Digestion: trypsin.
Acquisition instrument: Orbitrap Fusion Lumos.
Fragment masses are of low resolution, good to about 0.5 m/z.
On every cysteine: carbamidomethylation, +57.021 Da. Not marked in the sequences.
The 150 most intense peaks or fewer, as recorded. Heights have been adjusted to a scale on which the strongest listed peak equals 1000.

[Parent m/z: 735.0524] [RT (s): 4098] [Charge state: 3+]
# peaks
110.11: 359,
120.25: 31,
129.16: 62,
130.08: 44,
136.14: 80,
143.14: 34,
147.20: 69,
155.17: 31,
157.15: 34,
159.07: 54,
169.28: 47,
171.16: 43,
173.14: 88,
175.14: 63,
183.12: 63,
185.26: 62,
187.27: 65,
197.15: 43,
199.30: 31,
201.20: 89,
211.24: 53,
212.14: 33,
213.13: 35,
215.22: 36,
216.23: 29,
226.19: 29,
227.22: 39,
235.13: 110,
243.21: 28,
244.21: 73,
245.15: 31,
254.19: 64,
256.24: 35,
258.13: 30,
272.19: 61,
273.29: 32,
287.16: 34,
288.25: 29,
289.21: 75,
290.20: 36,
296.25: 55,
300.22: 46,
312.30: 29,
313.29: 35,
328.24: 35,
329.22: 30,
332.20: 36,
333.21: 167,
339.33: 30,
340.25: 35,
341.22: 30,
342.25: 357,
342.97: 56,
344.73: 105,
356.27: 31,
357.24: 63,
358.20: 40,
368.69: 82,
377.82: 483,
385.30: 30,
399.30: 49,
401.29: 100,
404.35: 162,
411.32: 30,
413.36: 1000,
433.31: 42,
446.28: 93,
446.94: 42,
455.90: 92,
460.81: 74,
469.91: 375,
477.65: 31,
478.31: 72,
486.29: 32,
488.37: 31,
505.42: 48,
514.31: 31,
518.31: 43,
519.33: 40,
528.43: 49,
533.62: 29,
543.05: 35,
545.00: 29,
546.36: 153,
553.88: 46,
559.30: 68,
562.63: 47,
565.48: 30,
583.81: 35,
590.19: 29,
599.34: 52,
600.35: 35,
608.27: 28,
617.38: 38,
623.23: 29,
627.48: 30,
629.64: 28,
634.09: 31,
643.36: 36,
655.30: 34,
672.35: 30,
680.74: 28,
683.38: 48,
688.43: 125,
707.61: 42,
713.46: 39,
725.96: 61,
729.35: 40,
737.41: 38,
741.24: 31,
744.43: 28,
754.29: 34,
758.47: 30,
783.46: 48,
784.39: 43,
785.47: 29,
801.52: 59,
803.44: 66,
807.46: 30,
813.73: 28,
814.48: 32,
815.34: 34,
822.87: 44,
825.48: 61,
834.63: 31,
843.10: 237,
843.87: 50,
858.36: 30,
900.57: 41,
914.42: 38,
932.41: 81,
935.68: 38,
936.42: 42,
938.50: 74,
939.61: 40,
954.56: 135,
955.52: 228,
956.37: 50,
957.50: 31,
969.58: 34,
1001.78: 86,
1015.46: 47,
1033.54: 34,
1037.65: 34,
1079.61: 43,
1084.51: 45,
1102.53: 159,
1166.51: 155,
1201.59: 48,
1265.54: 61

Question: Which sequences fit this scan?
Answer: HPVVIHAALVSM(+15.99)EDELLGEK
Certainty: almost certain, 99%

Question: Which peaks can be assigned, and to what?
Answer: b(8)²⁺ at 413.36 | b(7)²⁺ at 377.82 | b(9)²⁺ at 469.91 | immonium H at 110.11 | b(6)²⁺ at 342.25 | b(18)-H2O²⁺ at 955.52 | y(3) at 333.21 | b(8)-H2O²⁺ at 404.35 | y(10) at 1166.51 | b(5) at 546.36 | y(6) at 688.43 | b(2) at 235.13 | y(6)²⁺ at 344.73 | y(4) at 446.28 | b(7)-H2O²⁺ at 368.69 | y(8) at 932.41 | b(9) at 938.50 | y(1) at 147.20 | y(5) at 559.30 | y(7) at 803.44 | y(11) at 1265.54 | b(8) at 825.48 | b(6) at 683.38 | b(4) at 433.31 | b(9)+i at 939.61 | b(10) at 1037.65

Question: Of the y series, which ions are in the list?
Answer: y1, y3, y4, y5, y6, y7, y8, y10 and y11.

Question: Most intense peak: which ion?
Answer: m/z 413.36 is identified as b(8)²⁺, representing the first 8 residues (HPVVIHAA), charge 2+.

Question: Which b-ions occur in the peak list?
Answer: b2, b4, b5, b6, b7, b8, b9 and b10.